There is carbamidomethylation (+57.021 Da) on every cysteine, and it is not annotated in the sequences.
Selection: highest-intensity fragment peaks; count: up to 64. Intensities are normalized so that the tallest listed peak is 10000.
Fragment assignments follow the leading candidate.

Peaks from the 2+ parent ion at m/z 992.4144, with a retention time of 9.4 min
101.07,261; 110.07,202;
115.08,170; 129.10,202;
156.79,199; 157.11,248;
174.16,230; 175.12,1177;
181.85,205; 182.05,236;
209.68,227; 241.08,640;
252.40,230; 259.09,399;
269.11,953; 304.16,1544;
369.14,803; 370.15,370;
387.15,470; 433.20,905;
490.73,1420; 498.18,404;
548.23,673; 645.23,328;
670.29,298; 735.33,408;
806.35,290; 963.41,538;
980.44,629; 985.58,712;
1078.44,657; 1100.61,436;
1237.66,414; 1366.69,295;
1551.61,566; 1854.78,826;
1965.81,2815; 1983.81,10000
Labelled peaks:
175.12: y1
304.16: y2
433.20: y3
548.23: y4
980.44: y7
490.73: y7^2+
670.29: y10^2+
1854.78: y14
259.09: b2
387.15: b3
645.23: b5
1551.61: b12
157.11: y1-H2O
963.41: y7-NH3
1078.44: y8-NH3
241.08: b2-H2O
369.14: b3-H2O
498.18: b4-H2O
101.07: imm(Q)
First choice: EEQEELMDFERDEER
Estimated confidence: 0.99
Backbone bonds with an ion: 9 of 14; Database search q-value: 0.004

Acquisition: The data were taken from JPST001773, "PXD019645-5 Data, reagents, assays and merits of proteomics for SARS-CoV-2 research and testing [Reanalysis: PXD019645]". Protease for the digest: trypsin. What were the spectra measured on? Orbitrap Fusion Lumos.